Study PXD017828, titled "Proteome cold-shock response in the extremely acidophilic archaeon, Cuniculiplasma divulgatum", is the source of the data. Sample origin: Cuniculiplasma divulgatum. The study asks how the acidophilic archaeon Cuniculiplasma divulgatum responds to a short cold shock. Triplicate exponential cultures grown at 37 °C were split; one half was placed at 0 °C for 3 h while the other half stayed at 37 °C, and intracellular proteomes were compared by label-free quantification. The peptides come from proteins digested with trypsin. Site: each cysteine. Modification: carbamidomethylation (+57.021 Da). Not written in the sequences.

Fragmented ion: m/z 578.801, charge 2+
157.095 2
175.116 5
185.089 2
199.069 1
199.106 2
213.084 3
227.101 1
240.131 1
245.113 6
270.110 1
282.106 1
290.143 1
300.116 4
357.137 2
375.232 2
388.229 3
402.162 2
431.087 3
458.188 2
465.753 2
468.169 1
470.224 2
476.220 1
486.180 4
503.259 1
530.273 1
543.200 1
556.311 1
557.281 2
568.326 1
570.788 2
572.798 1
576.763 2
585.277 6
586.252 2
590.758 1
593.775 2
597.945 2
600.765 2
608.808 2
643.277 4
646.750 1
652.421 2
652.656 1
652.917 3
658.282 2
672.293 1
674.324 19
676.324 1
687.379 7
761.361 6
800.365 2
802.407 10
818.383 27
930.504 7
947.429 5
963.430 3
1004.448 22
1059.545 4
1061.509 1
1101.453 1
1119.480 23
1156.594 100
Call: PEKDIADNVR
ID confidence: 0.90
Elemental formula: C48H81N15O18
Calculated mass: 1155.5884 Da
Intensity explained: 43%
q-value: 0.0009
Protein's organism: Cuniculiplasma divulgatum
Stretches of unproven order: I5-A6, N8-V9
Peaks accounted for: y1 = 175.116; y3 = 388.229; y4 = 503.259; y6 = 687.379; y7 = 802.407; y8 = 930.504; y8²⁺ = 465.753; y9 = 1059.545; y9²⁺ = 530.273; b2 = 227.101; b4 = 470.224; a2 = 199.106; prec = 1156.594